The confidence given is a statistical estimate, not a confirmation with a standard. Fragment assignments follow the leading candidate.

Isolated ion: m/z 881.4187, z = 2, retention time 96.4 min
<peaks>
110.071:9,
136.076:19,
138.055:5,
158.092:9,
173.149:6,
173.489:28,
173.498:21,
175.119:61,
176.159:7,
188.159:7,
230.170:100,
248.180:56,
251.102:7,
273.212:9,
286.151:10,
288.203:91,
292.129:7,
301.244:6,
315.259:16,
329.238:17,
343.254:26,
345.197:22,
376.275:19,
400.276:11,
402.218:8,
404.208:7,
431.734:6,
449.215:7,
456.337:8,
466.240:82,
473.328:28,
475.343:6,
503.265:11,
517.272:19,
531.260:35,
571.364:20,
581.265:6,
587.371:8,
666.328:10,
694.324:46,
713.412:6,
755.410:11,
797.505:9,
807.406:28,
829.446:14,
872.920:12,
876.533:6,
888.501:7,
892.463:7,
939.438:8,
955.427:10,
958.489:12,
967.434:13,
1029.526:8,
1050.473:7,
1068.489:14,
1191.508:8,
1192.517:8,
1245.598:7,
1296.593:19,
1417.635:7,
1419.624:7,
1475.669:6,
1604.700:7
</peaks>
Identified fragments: 175.119 is y1 +R, 466.240 is y3 +YQ, 581.265 is y4 +D, 955.427 is y7 +C[+57.0215]TL, 1417.635 is y11, 345.197 is b1 +[+229.1629]-N[+0.9840], 402.218 is b2 +G, 531.260 is b3 +E, 694.324 is b4 +Y, 807.406 is b5 +L, 967.434 is b6 +C[+57.0215], 1068.489 is b7 +T, 1296.593 is b9 +LD, 158.092 is y1-NH3, 286.151 is y2-NH3, 449.215 is y3-NH3, 1050.473 is b7-H2O, 503.265 is a3, 666.328 is a4, 939.438 is a6, 136.076 is immonium Y, 230.170 is intact tag
Proposed peptides: {"[+229.1629]-N[+0.9840]GEYLC[+57.0215]TLDYQR": "confident, 99%"}
Modifications: a TMT 6/10/11-plex tag on the N-terminus, deamidation on N1 and carbamidomethylation on C6 | Theoretical neutral mass: 1760.8242 Da | Intensity explained: 48% | Cleavages seen: 10 of 11 | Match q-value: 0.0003

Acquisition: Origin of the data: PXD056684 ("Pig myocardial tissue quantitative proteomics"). The sample comes from Sus scrofa domesticus. Digested with trypsin. Acquisition details: instrument Orbitrap Fusion, fragmentation HCD.